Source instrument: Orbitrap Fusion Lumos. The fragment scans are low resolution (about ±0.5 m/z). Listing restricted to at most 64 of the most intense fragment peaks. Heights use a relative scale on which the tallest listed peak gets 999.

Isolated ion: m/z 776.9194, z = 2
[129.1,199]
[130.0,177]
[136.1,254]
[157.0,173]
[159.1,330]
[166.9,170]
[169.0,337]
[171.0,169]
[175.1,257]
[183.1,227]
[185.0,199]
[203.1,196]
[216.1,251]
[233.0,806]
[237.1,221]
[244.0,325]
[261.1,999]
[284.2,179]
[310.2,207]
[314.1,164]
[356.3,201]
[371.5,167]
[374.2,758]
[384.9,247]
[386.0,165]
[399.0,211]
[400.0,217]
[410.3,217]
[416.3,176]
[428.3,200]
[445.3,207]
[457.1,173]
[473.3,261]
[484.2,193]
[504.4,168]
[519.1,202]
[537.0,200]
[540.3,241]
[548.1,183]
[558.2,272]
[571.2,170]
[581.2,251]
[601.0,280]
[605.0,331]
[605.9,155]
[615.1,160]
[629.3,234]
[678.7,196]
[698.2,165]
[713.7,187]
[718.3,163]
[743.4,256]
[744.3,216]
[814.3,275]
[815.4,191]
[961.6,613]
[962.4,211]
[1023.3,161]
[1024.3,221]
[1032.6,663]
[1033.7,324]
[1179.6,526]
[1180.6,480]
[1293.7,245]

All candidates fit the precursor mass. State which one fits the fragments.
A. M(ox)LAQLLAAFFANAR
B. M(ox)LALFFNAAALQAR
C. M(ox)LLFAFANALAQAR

Choice C, M(ox)LLFAFANALAQAR.

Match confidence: almost certain
What each peak is:
* 175.1 = y1 +R
* 445.3 = y4 +AQA
* 558.2 = y5 +L
* 629.3 = y6 +A
* 743.4 = y7 +N
* 814.3 = y8 +A
* 961.6 = y9 +F
* 1032.6 = y10 +A
* 1179.6 = y11 +F
* 261.1 = b2 +M(ox)L
* 540.3 = y5-H2O
* 233.0 = a2
* 356.3 = b3-H2O or y3-H2O
* 374.2 = y3 or b3
* 962.4 = y9 isotope
* 1033.7 = y10 isotope
* 1180.6 = y11 isotope